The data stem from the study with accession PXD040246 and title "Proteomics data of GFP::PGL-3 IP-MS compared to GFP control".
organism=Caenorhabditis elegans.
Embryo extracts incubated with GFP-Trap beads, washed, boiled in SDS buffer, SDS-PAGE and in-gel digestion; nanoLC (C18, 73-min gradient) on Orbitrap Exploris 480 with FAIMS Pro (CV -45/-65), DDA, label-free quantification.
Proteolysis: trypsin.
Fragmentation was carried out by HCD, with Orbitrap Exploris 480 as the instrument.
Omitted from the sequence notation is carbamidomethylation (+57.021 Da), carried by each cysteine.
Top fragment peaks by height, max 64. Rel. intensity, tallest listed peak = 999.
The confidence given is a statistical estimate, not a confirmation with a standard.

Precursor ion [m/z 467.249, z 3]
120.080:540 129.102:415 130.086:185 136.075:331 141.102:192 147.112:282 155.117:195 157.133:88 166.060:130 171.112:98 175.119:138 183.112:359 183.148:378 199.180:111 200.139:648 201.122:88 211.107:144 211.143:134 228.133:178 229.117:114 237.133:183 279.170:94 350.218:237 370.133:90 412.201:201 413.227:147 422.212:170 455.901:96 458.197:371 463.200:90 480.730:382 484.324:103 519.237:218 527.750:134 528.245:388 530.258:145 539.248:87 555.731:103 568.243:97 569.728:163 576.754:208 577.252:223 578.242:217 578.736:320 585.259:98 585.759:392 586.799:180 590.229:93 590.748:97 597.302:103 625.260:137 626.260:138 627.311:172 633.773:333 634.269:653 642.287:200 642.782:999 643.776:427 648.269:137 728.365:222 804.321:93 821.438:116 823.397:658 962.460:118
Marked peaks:
- 129.102: y1-H2O
- 130.086: y1-NH3
- 136.075: Imm-Y
- 147.112: y1
- 200.139: a2
- 211.107: b2-NH3
- 228.133: b2
- 350.218: internal-LVH
- 412.201: y6++
- 480.730: y7++
- 530.258: y8++
- 586.799: y9++
- 597.302: y4
- 627.311: b10++
- 823.397: y6
Candidates, best first:
#1 NILVHPEWTYK, 99%
Molecular formula: C67H98N16O17 | Theoretical neutral mass: 1398.7296 Da | Explained intensity: 29% | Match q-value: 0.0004 | Protein: Mitochondrial import inner membrane translocase subunit TIM50 (scpl-4, Q22647) | Position in protein: 256-266 | Protein's organism: Caenorhabditis elegans | Observed mass: 1398.725 Da